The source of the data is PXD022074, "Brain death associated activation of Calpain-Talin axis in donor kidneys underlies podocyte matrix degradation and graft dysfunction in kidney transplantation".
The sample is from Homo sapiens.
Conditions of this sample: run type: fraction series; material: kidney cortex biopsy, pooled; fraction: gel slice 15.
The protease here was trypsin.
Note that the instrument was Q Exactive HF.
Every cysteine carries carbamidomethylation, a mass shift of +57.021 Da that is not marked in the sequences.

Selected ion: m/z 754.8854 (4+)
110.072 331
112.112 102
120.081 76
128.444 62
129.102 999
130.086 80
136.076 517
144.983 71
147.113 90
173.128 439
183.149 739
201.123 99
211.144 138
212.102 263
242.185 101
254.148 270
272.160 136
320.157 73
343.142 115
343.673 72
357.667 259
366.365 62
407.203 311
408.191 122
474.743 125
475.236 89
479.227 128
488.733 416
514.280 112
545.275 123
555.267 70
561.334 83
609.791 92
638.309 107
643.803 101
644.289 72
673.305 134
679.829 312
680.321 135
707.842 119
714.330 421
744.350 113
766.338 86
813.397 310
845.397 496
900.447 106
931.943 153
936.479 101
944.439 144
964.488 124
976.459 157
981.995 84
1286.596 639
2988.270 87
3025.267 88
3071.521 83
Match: [Delta:H(2)C(2)]-ALNDHHVYLEGTLLKPNMVTAGHACTK
Match confidence: 85%
Next best: another sequence or form 15%
PTMs: an acetaldehyde adduct on the N-terminus
Calculated monoisotopic mass: 3015.5059 Da
Precursor mass error: +2.2 ppm
Matched intensity: 82%
Bonds covered: 15 of 26
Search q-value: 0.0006
Neutral mass: 3015.512 Da
Order not fixed by the main ion series: A1-L2, N3-H6, T12-L14, P16-V19, G22-H23, C25-T26
Peak assignments: imm H 110.072, y1-H2O 129.102, y1-NH3 130.086, imm Y 136.076, y1 147.113, internal-VT-CO 173.128, a2 183.149, internal-VT 201.123, b2 211.144, internal-PN 212.102, internal-LK 242.185, internal-GTL-H2O 254.148, internal-GTL 272.160, internal-PNM 343.142, b6(2+) 357.667, b7(2+) 407.203, y3 408.191, y4 479.227, b8(2+) 488.733, b9(2+) 545.275, b10(2+) 609.791, b11(2+) 638.309, y12(2+) 643.803, y6 673.305, b12-H2O(2+) 679.829, b12-NH3(2+) 680.321, y13(2+) 707.842, b6 714.330, y7 744.350, b7 813.397, y8 845.397, y18(2+) 964.488, b8 976.459, y12 1286.596